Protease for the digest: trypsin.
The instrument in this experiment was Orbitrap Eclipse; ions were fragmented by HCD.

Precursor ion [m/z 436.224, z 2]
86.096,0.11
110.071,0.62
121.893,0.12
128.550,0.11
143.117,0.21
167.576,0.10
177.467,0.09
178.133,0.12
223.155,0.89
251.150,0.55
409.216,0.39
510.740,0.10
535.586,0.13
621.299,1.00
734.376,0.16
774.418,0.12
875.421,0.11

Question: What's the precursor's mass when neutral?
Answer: It comes to 870.433 Da, via (m/z − 1.00728) × 2.

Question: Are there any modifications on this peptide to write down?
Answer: No.

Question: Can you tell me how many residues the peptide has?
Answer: Number of residues: 7.

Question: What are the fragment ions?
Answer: imm(L/I) = 86.096, imm(H) = 110.071, a2 = 223.155, b2 = 251.150, y3 = 409.216, y5 = 621.299, y6 = 734.376

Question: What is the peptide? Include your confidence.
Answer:
  HLPDFSR: 0.85